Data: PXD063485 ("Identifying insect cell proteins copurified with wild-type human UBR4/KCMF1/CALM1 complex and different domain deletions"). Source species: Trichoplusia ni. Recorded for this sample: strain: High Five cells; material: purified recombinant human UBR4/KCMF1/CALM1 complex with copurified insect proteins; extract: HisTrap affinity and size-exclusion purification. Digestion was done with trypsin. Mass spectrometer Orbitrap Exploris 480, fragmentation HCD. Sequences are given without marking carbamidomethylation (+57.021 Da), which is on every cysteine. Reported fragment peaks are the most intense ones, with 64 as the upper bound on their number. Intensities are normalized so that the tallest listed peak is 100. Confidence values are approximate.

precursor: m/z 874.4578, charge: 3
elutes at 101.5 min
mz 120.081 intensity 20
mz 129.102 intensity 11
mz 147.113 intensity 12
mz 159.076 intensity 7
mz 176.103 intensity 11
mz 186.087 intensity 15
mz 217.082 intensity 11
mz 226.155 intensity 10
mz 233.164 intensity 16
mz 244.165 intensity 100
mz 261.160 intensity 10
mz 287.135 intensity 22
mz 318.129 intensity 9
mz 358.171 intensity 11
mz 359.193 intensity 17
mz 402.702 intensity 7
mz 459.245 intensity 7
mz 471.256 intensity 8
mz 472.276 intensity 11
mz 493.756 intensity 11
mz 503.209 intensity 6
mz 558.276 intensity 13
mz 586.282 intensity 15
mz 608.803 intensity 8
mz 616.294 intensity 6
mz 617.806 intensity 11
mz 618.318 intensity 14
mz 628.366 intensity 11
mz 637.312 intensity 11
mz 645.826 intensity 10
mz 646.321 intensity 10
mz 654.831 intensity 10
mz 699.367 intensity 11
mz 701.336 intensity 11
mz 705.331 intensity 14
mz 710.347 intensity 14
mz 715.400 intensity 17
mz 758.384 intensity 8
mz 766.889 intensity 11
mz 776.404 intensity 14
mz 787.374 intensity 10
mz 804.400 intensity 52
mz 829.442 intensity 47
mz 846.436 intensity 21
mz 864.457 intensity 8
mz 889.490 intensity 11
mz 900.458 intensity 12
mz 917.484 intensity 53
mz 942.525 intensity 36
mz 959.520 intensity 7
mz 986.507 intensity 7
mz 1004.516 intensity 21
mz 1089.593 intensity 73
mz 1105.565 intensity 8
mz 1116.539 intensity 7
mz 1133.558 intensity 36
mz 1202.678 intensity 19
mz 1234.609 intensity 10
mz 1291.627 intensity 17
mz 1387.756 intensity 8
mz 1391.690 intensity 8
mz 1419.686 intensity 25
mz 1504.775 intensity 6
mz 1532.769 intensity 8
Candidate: QTRDGFVLSETGQIFINSGVIDPK
Match probability: 98%
Mods: none
Molecular formula: C116H185N31O38
Calculated monoisotopic mass: 2620.3497 Da
Error: +0.7 ppm
Intensity explained: 87%
Bonds covered: 17 of 23
Species: Trichoplusia ni
Neutral mass: 2620.352 Da
Ion assignments: Imm-F at 120.081; y1-H2O at 129.102; y1 at 147.113; internal-TG at 159.076; internal-GQ at 186.087; internal-SE at 217.082; y2-H2O at 226.155; internal-IF-CO at 233.164; y2 at 244.165; internal-IF at 261.160; internal-TGQ at 287.135; internal-SET at 318.129; internal-NSGV at 358.171; y3 at 359.193; b7(2+) at 402.702; b8(2+) at 459.245; y4 at 472.276; b9-H2O(2+) at 493.756; b10-H2O(2+) at 558.276; b11-H2O(2+) at 608.803; b11(2+) at 617.806; y6 at 628.366; b12-H2O(2+) at 637.312; b12(2+) at 646.321; b13-H2O(2+) at 701.336; b6 at 705.331; b13(2+) at 710.347; y7 at 715.400; b14(2+) at 766.889; a7 at 776.404; b7-NH3 at 787.374; b7 at 804.400; y8 at 829.442; a8 at 889.490; b8-NH3 at 900.458; b8 at 917.484; y9 at 942.525; b9-H2O at 986.507; b9 at 1004.516; y10 at 1089.593; a10 at 1105.565; b10-NH3 at 1116.539; b10 at 1133.558; y11 at 1202.678; b11 at 1234.609; b12 at 1291.627; y13 at 1387.756; a13 at 1391.690; b13 at 1419.686; a14 at 1504.775; b14 at 1532.769